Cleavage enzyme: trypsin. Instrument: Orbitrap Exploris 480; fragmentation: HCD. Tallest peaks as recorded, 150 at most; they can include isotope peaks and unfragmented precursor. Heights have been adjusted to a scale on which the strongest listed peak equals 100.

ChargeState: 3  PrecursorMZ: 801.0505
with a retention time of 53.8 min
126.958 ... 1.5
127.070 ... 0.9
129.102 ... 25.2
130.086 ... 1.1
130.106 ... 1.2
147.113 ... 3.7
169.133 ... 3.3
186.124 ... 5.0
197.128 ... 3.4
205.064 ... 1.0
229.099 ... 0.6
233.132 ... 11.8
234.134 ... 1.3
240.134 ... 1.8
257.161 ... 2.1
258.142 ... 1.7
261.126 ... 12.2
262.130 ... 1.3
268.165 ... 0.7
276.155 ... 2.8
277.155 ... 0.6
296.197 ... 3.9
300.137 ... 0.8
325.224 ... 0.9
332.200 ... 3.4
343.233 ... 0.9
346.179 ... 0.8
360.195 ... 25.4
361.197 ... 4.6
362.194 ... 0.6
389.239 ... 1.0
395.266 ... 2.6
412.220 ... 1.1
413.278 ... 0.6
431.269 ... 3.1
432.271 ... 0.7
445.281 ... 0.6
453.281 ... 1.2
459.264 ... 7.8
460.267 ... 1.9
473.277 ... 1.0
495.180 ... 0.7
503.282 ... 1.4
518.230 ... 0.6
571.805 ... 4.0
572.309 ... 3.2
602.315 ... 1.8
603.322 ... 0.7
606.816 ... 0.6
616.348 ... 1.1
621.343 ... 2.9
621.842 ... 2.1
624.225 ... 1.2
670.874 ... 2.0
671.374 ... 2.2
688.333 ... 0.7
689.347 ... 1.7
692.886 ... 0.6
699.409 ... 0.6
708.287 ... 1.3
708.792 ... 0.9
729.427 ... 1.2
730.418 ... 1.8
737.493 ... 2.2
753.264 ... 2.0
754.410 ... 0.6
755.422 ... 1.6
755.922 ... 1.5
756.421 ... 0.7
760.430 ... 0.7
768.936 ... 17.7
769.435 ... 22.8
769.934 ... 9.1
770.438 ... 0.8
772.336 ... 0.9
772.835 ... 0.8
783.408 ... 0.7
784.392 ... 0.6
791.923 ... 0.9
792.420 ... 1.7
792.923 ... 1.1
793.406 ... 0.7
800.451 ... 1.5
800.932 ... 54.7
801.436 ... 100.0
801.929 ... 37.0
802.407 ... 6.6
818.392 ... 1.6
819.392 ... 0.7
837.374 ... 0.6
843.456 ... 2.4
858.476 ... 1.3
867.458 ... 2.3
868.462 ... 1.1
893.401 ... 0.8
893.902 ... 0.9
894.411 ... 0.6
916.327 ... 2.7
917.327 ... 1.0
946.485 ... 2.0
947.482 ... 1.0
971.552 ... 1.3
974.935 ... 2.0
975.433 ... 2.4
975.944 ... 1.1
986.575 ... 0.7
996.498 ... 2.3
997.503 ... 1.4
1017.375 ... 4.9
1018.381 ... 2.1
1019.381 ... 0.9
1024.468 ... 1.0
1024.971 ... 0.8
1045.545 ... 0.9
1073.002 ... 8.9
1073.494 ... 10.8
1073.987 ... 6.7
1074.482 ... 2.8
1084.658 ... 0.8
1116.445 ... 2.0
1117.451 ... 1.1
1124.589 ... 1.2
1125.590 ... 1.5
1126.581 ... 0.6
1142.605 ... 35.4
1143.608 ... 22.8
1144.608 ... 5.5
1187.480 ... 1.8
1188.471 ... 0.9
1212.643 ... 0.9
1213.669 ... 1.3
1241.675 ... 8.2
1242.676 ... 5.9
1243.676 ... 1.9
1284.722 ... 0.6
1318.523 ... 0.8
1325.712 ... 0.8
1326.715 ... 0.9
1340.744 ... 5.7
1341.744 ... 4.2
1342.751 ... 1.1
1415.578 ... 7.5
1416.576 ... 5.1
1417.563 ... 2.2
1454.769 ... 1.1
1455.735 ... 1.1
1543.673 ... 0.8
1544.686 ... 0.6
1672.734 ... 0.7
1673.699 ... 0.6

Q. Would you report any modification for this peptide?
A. Yes, it bears carbamidomethylation on C18 and carbamidomethylation on C19.

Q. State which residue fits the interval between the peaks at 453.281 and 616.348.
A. The residue mass of tyrosine (Y) is 163.063, which matches the gap of 163.067.

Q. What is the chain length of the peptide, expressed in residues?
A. Peptide length = 20 residues.

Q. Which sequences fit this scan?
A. AGKPVYIEKPMAVTYEEC[Carbamidomethyl]C[Carbamidomethyl]R [near certain, 99%]

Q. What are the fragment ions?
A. 240.134 (b3-NH3) | 257.161 (b3) | 453.281 (b5) | 495.180 (y3) | 616.348 (b6) | 624.225 (y4) | 692.886 (b13²⁺) | 708.287 (y11²⁺) | 708.792 (y11²⁺ iso1) | 729.427 (b7) | 753.264 (y5) | 772.336 (y12²⁺) | 772.835 (y12²⁺ iso1) | 858.476 (b8) | 893.401 (y14²⁺) | 893.902 (y14²⁺ iso1) | 894.411 (y14²⁺ iso2) | 916.327 (y6) | 917.327 (y6 iso1) | 974.935 (y15²⁺) | 975.433 (y15²⁺ iso1) | 986.575 (b9) | 1017.375 (y7) | 1018.381 (y7 iso1) | 1019.381 (y7 iso2) | 1024.468 (y16²⁺) | 1024.971 (y16²⁺ iso1) | 1073.002 (y17²⁺) | 1073.494 (y17²⁺ iso1) | 1073.987 (y17²⁺ iso2) | 1074.482 (y17²⁺ iso3) | 1116.445 (y8) | 1117.451 (y8 iso1) | 1187.480 (y9) | 1318.523 (y10) | 1415.578 (y11) | 1416.576 (y11 iso1) | 1543.673 (y12) | 1544.686 (y12 iso1)
Further peaks fit a co-eluting peptide: M[Oxidation]IVVPVKEGENIEK, 2+, precursor 800.93. Ions: 147.113 (y1) | 261.126 (b2) | 276.155 (y2) | 360.195 (b3) | 389.239 (y3) | 459.264 (b4) | 503.282 (y4) | 689.347 (y6) | 818.392 (y7) | 946.485 (y8) | 1142.605 (y10) | 1241.675 (y11) | 1325.712 (b12) | 1340.744 (y12)